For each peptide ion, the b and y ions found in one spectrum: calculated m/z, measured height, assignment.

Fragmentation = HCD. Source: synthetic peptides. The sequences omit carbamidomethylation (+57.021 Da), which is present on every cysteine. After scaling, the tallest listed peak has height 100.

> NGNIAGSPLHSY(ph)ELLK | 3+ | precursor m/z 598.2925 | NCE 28
147.113	18	y1+
172.072	21	b2+
260.197	9	y2+
286.115	29	b3+
373.281	2	y3+
399.199	7	b4+
485.226	9	y7++
590.294	38	y9++
633.810	13	y10++
662.321	50	y11++
697.839	100	y12++
754.381	23	y13++
811.403	9	y14++
832.385	12	y6+
839.914	6	y15++
969.444	13	y7+
1179.581	7	y9+
1323.634	2	y11+

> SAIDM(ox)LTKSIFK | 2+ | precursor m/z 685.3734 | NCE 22
147.113	54	y1+
159.076	14	b2+
272.160	16	b3+
294.181	87	y2+
387.187	19	b4+
407.265	6	y3+
482.244	7	b9++
492.283	25	y8++
494.297	38	y4+
534.223	10	b5+
549.797	59	y9++
606.339	100	y10++
612.321	5	b11++
622.392	19	y5+
641.857	9	y11++
647.307	14	b6+
723.440	29	y6+
748.355	14	b7+
836.524	14	y7+
876.450	12	b8+
963.482	13	b9+
983.559	13	y8+
1076.566	45	b10+
1098.586	32	y9+
1211.670	5	y10+
1223.634	33	b11+

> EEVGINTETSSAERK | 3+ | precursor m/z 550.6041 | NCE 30
147.113	6	y1+
259.092	12	b2+
303.214	5	y2+
389.706	3	y7++
432.257	2	y3+
454.228	4	y8++
503.294	2	y4+
504.751	12	y9++
561.773	63	y10++
590.326	6	y5+
618.315	18	y11++
646.826	100	y12++
677.358	9	y6+
696.360	38	y13++
760.881	2	y14++
778.405	20	y7+
907.448	11	y8+
1008.496	8	y9+
1122.539	5	y10+